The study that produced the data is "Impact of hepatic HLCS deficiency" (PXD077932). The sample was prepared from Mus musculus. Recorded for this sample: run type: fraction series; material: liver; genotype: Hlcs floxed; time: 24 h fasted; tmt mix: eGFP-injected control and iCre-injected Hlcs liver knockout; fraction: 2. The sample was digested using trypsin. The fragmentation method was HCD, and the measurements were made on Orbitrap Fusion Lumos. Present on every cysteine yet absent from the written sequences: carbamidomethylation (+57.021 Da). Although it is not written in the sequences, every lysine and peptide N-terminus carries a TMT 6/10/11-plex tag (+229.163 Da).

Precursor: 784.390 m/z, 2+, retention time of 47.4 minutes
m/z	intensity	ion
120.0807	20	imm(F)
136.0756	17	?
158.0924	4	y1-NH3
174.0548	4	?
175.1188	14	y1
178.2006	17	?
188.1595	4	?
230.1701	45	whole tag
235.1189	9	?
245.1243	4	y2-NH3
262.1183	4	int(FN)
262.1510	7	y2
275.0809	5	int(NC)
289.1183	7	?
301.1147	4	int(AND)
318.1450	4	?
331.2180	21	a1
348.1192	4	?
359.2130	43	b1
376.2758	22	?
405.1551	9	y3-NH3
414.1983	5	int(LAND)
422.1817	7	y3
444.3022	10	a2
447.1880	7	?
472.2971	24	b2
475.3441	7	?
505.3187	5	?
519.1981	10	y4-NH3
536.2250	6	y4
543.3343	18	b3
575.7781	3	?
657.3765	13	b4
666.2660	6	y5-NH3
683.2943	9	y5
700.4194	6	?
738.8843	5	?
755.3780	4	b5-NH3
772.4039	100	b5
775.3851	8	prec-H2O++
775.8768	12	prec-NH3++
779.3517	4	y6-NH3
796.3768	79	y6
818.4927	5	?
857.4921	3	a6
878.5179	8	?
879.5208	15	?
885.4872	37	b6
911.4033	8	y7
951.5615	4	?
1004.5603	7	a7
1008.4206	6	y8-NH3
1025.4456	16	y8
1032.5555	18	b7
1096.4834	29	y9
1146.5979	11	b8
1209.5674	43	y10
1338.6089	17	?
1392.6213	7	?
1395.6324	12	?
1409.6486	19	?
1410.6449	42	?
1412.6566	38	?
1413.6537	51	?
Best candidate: ELANDLFNCSR - almost certain
Modified residues: only the fixed ones; Calculated monoisotopic mass: 1566.7663 Da; Explained intensity: 67%; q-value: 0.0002; Protein match: Uridine phosphorylase 2 (Upp2, Q8CGR7); Residues: 191-201; Taxon: Mus musculus; Neutral mass: 1566.765 Da